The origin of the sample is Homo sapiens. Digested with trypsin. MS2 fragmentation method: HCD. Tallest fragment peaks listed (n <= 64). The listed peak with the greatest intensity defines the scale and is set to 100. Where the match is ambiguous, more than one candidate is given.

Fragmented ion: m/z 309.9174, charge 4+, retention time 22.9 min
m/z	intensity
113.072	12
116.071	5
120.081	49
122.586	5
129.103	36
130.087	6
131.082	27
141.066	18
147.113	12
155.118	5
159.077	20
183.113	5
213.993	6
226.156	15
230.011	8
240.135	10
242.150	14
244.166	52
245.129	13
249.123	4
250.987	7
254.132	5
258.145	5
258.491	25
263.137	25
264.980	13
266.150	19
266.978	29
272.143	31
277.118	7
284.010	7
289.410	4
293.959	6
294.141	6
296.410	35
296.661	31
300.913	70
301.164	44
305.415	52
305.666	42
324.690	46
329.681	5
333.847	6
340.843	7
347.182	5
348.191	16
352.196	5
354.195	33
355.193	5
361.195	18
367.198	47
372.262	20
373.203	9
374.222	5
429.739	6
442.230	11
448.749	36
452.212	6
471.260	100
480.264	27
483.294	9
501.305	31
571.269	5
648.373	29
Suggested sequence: TGTETVFEKPK
Conf.: confident, 99%
Modified residues: none | Calculated monoisotopic mass: 1235.6398 Da | Mass error: +0.6 ppm | Explained intensity: 42% | Cleavages seen: 7 of 10 | Precursor neutral mass: 1235.640 Da | Order taken from the database: T1-G2, T3-T5
Ion assignments: Imm-F (120.081); y2++ (122.586); y1-H2O (129.103); y1-NH3 (130.087); a2 (131.082); b2-H2O (141.066); y1 (147.113); b2 (159.077); y2-H2O (226.156); y4-H2O++ (242.150); y2 (244.166); p-H2O++++ (305.415); p-H2O++++ isotope (305.666); y5++ (324.690); int(TVF) (348.191); y3 (372.262); y6++ (374.222); y8-H2O++ (480.264); y4-H2O (483.294); y4 (501.305); b6-H2O (571.269); y5 (648.373)